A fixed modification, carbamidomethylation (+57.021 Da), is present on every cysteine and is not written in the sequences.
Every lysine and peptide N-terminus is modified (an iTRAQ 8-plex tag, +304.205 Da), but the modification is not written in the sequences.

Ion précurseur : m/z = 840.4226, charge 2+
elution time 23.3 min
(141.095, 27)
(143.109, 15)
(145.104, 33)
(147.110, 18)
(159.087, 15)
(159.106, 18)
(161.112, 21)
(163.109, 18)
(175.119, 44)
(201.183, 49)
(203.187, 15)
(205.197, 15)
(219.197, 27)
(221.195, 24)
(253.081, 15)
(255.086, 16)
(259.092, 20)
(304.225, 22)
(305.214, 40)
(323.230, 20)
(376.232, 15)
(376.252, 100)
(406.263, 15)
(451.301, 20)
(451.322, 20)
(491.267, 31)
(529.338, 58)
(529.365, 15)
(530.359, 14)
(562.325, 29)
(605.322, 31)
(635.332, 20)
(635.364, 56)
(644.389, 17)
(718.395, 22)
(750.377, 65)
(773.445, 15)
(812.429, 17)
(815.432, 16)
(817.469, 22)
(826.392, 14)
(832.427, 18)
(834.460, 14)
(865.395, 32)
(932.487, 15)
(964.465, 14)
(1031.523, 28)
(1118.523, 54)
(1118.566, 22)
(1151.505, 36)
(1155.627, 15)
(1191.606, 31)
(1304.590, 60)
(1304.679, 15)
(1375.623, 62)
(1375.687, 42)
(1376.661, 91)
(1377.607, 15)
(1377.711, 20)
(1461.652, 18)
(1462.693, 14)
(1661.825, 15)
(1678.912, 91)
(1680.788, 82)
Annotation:
175.12	y1
376.25	b1
529.34	y4
562.33	b2
1118.52	y9
1151.51	b7
1304.59	y10
1375.62	b9-NH3
Peptide candidates:
1. AWSEEEDIQLR 90%
Mods: only the fixed ones | Chemical formula: C66[13C]7H114N19[15N]O25 | Theoretical neutral mass: 1678.8469 Da | Cleavages seen: 4 of 10 | Observed mass: 1678.831 Da

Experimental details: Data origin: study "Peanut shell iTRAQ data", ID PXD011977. Species sampled: Arachis hypogaea. Recorded for this sample: run type: fraction series; material: shell; extract: high-pH reversed-phase peptide fraction; itraq channels: mixed treatment conditions. enzyme=trypsin. Measurements were performed with TripleTOF 5600 as the instrument.